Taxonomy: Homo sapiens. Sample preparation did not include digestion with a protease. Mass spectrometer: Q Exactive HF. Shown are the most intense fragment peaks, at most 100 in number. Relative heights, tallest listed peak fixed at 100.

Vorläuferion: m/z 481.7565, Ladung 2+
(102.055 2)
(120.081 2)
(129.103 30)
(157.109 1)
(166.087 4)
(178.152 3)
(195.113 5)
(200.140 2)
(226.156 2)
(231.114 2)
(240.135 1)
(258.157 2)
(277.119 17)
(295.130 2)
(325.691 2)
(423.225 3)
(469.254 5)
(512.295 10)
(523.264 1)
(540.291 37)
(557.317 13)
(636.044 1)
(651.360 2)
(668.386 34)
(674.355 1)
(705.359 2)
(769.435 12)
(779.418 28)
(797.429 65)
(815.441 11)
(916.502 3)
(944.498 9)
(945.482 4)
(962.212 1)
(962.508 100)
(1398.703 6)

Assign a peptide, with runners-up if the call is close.
RTPGGAKEF
Probability: 0.99

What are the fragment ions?
imm E	102.055
imm F	120.081
y1	166.087
internal-AK	200.140
b2	258.157
y2-H2O	277.119
y2	295.130
b7-H2O^2	325.691
y3	423.225
b5	469.254
a6	512.295
b6-NH3	523.264
b6	540.291
b7-NH3	651.360
b7	668.386
y7	705.359
a8	769.435
b8-H2O	779.418
b8	797.429
p	962.508

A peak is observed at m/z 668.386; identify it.
The peak at m/z 668.386 belongs to b7, i.e. the first 7 residues (RTPGGAK), charge 1+.

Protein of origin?
Aspartate--tRNA ligase, mitochondrial (DARS2, Q6PI48), residues 218 to 226.

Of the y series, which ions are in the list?
y1, y2, y3 and y7.

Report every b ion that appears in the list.
b2, b5, b6, b7 and b8.